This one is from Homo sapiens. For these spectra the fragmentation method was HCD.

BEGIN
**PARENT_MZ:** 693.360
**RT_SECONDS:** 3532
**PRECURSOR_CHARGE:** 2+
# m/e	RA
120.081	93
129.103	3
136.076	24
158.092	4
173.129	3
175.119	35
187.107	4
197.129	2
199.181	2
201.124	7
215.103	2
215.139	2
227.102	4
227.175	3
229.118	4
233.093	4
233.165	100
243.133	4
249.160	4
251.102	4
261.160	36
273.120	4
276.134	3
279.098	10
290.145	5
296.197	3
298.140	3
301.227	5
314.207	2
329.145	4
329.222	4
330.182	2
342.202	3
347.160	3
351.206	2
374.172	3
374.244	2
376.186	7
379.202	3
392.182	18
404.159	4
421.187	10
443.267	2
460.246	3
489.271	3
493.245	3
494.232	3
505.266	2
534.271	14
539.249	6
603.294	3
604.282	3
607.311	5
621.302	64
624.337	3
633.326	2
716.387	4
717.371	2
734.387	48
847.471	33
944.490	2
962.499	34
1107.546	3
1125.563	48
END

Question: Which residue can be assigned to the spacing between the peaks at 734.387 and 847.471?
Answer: A gap of 113.084 fits leucine or isoleucine (L/I), residue mass 113.084.

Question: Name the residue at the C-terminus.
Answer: R = arginine.

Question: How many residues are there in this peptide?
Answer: It has 11 residues.

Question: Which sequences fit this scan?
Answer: FLYDLLSLMDR [99%]

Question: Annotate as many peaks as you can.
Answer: 120.081 imm F, 136.076 imm Y, 158.092 y1-NH3, 173.129 int(LS-CO), 175.119 y1, 199.181 int(LL-CO), 201.124 int(LS), 227.175 int(LL), 229.118 int(DL), 233.165 a2, 251.102 int(YD-CO), 261.160 b2, 273.120 y2-NH3, 279.098 int(YD), 290.145 y2, 296.197 int(LLS-H2O), 314.207 int(LLS), 342.202 int(DLL), 392.182 int(LYD), 404.159 y3-NH3, 421.187 y3, 505.266 int(LYDL), 534.271 y4, 539.249 b4, 603.294 y5-H2O, 604.282 y5-NH3, 621.302 y5, 734.387 y6, 847.471 y7, 944.490 y8-H2O, 962.499 y8, 1107.546 y9-H2O, 1125.563 y9

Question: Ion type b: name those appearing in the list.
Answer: b2 and b4.

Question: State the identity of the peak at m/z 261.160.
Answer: That peak, m/z 261.160, is b2: the first 2 residues (FL), charge 1+.